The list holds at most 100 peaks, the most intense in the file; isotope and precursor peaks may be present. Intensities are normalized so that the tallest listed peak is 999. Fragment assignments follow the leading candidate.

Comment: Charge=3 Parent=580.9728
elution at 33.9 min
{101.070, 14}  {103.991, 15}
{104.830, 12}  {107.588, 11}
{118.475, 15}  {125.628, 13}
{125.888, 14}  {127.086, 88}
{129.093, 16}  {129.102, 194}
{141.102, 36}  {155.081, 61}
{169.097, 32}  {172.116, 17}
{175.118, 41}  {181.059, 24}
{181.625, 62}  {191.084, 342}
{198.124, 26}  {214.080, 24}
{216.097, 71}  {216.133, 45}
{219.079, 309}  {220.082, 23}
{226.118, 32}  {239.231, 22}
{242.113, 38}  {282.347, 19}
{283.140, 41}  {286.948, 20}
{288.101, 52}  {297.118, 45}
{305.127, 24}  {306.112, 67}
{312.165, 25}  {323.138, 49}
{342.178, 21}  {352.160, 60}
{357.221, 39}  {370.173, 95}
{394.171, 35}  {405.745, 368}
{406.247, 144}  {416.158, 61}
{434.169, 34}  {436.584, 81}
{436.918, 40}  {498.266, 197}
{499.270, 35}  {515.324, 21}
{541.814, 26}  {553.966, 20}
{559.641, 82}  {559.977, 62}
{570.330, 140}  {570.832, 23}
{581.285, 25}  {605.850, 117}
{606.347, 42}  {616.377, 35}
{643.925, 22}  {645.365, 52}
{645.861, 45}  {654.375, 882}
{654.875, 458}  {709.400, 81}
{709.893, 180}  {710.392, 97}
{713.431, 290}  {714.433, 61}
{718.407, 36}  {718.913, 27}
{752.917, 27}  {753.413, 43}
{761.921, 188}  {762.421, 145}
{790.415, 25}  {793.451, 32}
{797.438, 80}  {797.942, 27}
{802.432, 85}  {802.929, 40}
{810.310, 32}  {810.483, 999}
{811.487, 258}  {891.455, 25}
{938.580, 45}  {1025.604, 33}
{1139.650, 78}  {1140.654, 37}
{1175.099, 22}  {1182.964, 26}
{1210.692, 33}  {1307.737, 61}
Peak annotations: 175.118: y1 +R, 515.324: y4 +VQI, 616.377: y5 +T, 713.431: y6 +P, 357.221: y6 2+, 810.483: y7 +P, 405.745: y7 2+, 938.580: y8 +K, 1025.604: y9 +S, 541.814: y10 2+ +G, 1139.650: y11 +G, 570.330: y11 2+, 1210.692: y12 +A, 605.850: y12 2+, 1307.737: y13 +P, 654.375: y13 2+, 718.407: y14 2+ +Q, 761.921: y15 2+ +S, 797.438: y16 2+ +A, 219.079: b2 +M[+15.9949]A, 306.112: b3 +S, 434.169: b4 +Q, 793.451: y7-NH3, 645.365: y13-H2O 2+, 709.400: y14-H2O 2+, 709.893: y14-NH3 2+, 752.917: y15-H2O 2+, 753.413: y15-NH3 2+, 155.081: b2-CH4SO, 242.113: b3-CH4SO, 288.101: b3-H2O, 370.173: b4-CH4SO, 416.158: b4-H2O, 191.084: a2, 559.641: prec-CH4SO 3+, 141.102: internal PA-CO, 169.097: internal PA, 198.124: internal QP-CO, 216.097: internal SQ, 216.133: internal SK, 226.118: internal QP, 283.140: internal PAGG, 498.266: internal PAGGSK, 101.070: Imm-Q, 220.082: b2 M+1, 406.247: y7 2+ M+1, 499.270: internal PAGGSK M+1, 559.977: prec-CH4SO 3+ M+1, 570.832: y11 2+ M+1, 606.347: y12 2+ M+1, 654.875: y13 2+ M+1, 710.392: y14-NH3 2+ M+1, 714.433: y6 M+1, 718.913: y14 2+ M+1, 762.421: y15 2+ M+1, 797.942: y16 2+ M+1, 811.487: y7 M+1, 1140.654: y11 M+1
ID: M[+15.9949]ASQPAGGSKPPTVQIR
Est. probability: 99%
Monoisotopic mass: 1739.8989 Da
Explained intensity: 84%
Bonds covered: 14 of 16
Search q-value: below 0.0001
Precursor neutral mass: 1739.897 Da

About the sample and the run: Sample origin: Arabidopsis thaliana. Sample details: genotype: DCS1 overexpression (YFP tag); treatment: immunoprecipitation bait DCS1 (YFP tag). Digested with trypsin. Data were collected with HCD fragmentation on Orbitrap Fusion.